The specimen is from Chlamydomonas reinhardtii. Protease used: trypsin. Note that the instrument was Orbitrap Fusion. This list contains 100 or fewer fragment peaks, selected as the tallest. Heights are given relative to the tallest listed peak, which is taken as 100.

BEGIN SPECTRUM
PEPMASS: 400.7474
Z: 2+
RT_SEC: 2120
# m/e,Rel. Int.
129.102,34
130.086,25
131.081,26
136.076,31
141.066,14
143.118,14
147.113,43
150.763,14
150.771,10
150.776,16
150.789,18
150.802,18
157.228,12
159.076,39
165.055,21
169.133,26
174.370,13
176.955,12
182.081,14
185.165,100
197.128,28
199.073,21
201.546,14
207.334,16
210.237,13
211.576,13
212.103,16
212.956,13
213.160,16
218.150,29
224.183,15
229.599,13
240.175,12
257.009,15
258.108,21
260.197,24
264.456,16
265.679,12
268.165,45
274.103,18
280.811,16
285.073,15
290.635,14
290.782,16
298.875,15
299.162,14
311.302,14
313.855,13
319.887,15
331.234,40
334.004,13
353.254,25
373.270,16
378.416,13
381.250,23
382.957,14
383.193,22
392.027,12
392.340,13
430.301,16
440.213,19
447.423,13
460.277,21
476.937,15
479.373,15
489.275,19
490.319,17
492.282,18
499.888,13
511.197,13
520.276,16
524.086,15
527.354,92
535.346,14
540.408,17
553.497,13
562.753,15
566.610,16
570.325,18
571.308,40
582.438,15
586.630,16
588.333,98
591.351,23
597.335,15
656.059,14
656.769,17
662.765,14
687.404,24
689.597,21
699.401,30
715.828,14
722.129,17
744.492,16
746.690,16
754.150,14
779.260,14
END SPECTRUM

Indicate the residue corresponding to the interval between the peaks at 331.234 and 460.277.
Between the peaks lies a gap of 129.043, matching glutamate (E), for which the residue mass is 129.043.

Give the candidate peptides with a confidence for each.
LVQELAK
Chance of being right: 0.99

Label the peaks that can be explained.
129.102: y1-H2O+, 130.086: y1-NH3+, 147.113: y1+, 185.165: a2+, 213.160: b2+, 218.150: y2+, 331.234: y3+, 460.277: y4+, 570.325: y5-H2O+, 571.308: y5-NH3+, 588.333: y5+, 687.404: y6+

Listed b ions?
b2.